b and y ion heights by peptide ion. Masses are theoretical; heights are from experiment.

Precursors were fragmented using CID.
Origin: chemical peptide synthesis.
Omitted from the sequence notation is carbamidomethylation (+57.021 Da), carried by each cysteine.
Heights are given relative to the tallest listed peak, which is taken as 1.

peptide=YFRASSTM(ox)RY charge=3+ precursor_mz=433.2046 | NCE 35
182.081;0.07 (y1)
234.124;0.05 (b3(2+))
243.112;0.02 (y3(2+))
269.642;0.06 (b4(2+))
293.636;0.23 (y4(2+))
311.139;0.11 (b2)
313.158;0.33 (b5(2+))
337.152;0.12 (y5(2+))
338.182;0.13 (y2)
356.674;0.07 (b6(2+))
380.668;0.05 (y6(2+))
407.198;0.04 (b7(2+))
467.240;0.08 (b3)
480.716;0.01 (b8(2+))
485.218;0.55 (y3)
494.237;0.92 (y8(2+))
538.277;0.06 (b4)
558.766;0.20 (b9(2+))
567.772;1.00 (y9(2+))
586.265;0.26 (y4)
625.309;0.26 (b5)
673.297;0.14 (y5)
712.341;0.09 (b6)
760.329;0.01 (y6)
813.389;0.01 (b7)
831.367;0.01 (y7)

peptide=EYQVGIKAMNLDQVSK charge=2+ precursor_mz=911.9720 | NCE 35
293.113;0.01 (b2)
333.213;0.06 (y3)
421.172;0.18 (b3)
445.243;0.06 (b8(2+))
461.272;0.29 (y4)
503.255;0.06 (y9(2+))
520.240;0.06 (b4)
567.303;0.13 (y10(2+))
567.784;0.13 (b10(2+))
576.299;0.15 (y5)
577.262;0.15 (b5)
624.326;0.06 (b11(2+))
652.356;0.09 (y12(2+))
689.383;0.18 (y6)
690.346;0.34 (b6)
701.890;0.13 (y13(2+))
745.869;0.07 (b13(2+))
765.919;0.35 (y14(2+))
795.403;0.09 (b14(2+))
803.426;0.27 (y7)
818.441;0.04 (b7)
847.451;0.73 (y15(2+))
889.478;0.57 (b8)
934.466;0.31 (y8)
1005.503;0.86 (y9)
1020.518;0.25 (b9)
1133.598;1.00 (y10)
1134.561;0.45 (b10)
1246.682;0.19 (y11)
1247.645;0.14 (b11)
1303.704;0.78 (y12)
1362.672;0.58 (b12)
1402.772;0.21 (y13)
1490.731;0.08 (b13)
1589.799;0.14 (b14)
1676.831;0.06 (b15)
1693.894;0.02 (y15)

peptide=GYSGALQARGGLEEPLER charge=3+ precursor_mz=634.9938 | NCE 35
209.126;0.01 (y3(2+))
221.092;0.04 (b2)
257.653;0.03 (y4(2+))
304.162;0.01 (y2)
308.124;0.04 (b3)
322.174;0.01 (y5(2+))
365.146;0.01 (b4)
386.695;0.02 (y6(2+))
417.246;0.01 (y3)
436.183;0.05 (b5)
443.237;0.03 (y7(2+))
452.735;0.04 (b9(2+))
471.748;0.01 (y8(2+))
481.246;0.01 (b10(2+))
500.259;0.02 (y9(2+))
509.757;0.02 (b11(2+))
514.298;0.19 (y4)
549.267;0.07 (b6)
566.299;0.12 (b12(2+))
578.309;0.11 (y10(2+))
613.828;0.19 (y11(2+))
643.341;0.10 (y5)
677.857;0.28 (y12(2+))
695.341;0.15 (b14(2+))
734.399;0.31 (y13(2+))
743.868;0.01 (b15(2+))
748.362;0.02 (b8)
769.918;0.07 (y14(2+))
772.384;0.19 (y6)
798.429;0.48 (y15(2+))
800.410;0.02 (b16(2+))
841.945;1.00 (y16(2+))
864.931;0.01 (b17(2+))
885.468;0.02 (y7)
904.464;0.02 (b9)
923.476;0.01 (y17(2+))
942.489;0.01 (y8)
961.485;0.01 (b10)
999.511;0.05 (y9)
1018.506;0.01 (b11)
1131.591;0.02 (b12)
1155.612;0.01 (y10)
1260.633;0.01 (b13)
1354.707;0.01 (y12)
1389.676;0.01 (b14)

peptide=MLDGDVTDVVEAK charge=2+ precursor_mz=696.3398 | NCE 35
218.150;0.04 (y2)
245.132;0.12 (b2)
347.193;0.08 (y3)
360.159;0.09 (b3)
381.206;0.01 (y7(2+))
417.180;0.02 (b4)
446.261;0.13 (y4)
488.253;0.01 (y9(2+))
532.207;0.14 (b5)
545.329;0.08 (y5)
574.278;0.02 (y11(2+))
631.276;0.34 (b6)
660.356;0.18 (y6)
732.323;0.05 (b7)
761.404;0.67 (y7)
847.350;0.05 (b8)
860.472;0.35 (y8)
946.419;0.08 (b9)
975.499;0.13 (y9)
1032.521;0.29 (y10)
1045.487;0.09 (b10)
1147.548;1.00 (y11)
1174.530;0.06 (b11)
1245.567;0.04 (b12)
1260.632;0.06 (y12)

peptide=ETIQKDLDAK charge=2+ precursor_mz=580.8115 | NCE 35
218.150;0.69 (y2)
231.098;0.01 (b2)
281.148;0.01 (y5(2+))
333.177;0.03 (y3)
344.182;0.01 (b3)
345.195;0.01 (y6(2+))
409.224;0.02 (y7(2+))
446.261;0.34 (y4)
465.766;0.21 (y8(2+))
472.240;0.04 (b4)
516.290;0.15 (y9(2+))
561.288;0.15 (y5)
600.335;0.03 (b5)
689.383;0.16 (y6)
715.362;0.20 (b6)
817.441;0.15 (y7)
828.446;0.04 (b7)
930.525;0.06 (y8)
943.473;1.00 (b8)
1014.510;0.08 (b9)
1031.573;0.01 (y9)

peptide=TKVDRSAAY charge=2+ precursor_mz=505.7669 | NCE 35
182.081;0.13 (y1)
230.150;0.18 (b2)
253.118;0.03 (y2)
300.677;0.04 (b5(2+))
329.218;0.10 (b3)
379.711;0.14 (b7(2+))
391.196;0.04 (y7(2+))
411.187;0.02 (y4)
415.230;0.63 (b8(2+))
444.245;0.14 (b4)
455.243;0.10 (y8(2+))
567.289;0.17 (y5)
600.346;0.16 (b5)
682.315;0.31 (y6)
687.378;0.01 (b6)
758.416;0.16 (b7)
781.384;1.00 (y7)
829.453;0.13 (b8)

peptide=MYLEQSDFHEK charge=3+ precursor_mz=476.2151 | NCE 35
147.113;0.02 (y1)
207.111;0.01 (y3(2+))
276.155;0.01 (y2)
280.645;0.02 (y4(2+))
295.111;0.10 (b2)
338.158;0.01 (y5(2+))
381.674;0.01 (y6(2+))
408.195;0.02 (b3)
413.214;0.01 (y3)
445.704;0.04 (y7(2+))
510.225;0.06 (y8(2+))
537.238;0.01 (b4)
560.283;0.02 (y4)
566.767;1.00 (y9(2+))
576.245;0.01 (b9(2+))
640.766;0.01 (b10(2+))
648.299;0.46 (y10(2+))
665.296;0.01 (b5)
675.310;0.03 (y5)
752.328;0.01 (b6)
762.342;0.03 (y6)
867.355;0.01 (b7)
890.400;0.02 (y7)
1014.424;0.01 (b8)
1019.443;0.01 (y8)
1132.527;0.01 (y9)
1151.483;0.01 (b9)

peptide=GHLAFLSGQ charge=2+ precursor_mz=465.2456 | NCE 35
147.076;0.19 (y1)
190.108;0.01 (b4(2+))
195.088;0.02 (b2)
204.098;0.24 (y2)
263.642;0.01 (b5(2+))
291.130;0.56 (y3)
308.172;0.04 (b3)
320.184;0.01 (b6(2+))
363.700;0.01 (b7(2+))
379.209;0.14 (b4)
392.211;0.02 (b8(2+))
404.214;0.27 (y4)
436.735;0.05 (y8(2+))
526.277;0.31 (b5)
551.282;0.14 (y5)
622.320;0.04 (y6)
639.361;1.00 (b6)
726.393;0.51 (b7)
735.404;0.02 (y7)
783.415;0.28 (b8)

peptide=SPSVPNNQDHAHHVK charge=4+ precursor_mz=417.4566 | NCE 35
147.113;0.03 (y1)
174.105;0.01 (y4(3+))
185.092;0.87 (b2)
192.124;0.16 (y3(2+))
243.470;0.07 (y6(3+))
272.124;0.11 (b3)
281.812;0.02 (y7(3+))
296.172;0.13 (y5(2+))
324.498;0.03 (y8(3+))
362.513;0.15 (y9(3+))
364.701;0.15 (y6(2+))
371.193;0.43 (b4)
383.240;0.11 (y3)
422.215;0.11 (y7(2+))
432.878;1.00 (y11(3+))
465.901;0.15 (y12(3+))
468.245;0.23 (b5)
474.548;0.04 (b13(3+))
494.911;0.22 (y13(3+))
520.299;0.04 (y4)
538.741;0.10 (b10(2+))
543.265;0.78 (y9(2+))
574.260;0.01 (b11(2+))
582.288;0.11 (b6)
591.336;0.03 (y5)
600.287;0.08 (y10(2+))
648.813;0.74 (y11(2+))
696.331;0.03 (b7)
698.347;0.06 (y12(2+))
843.422;0.01 (y7)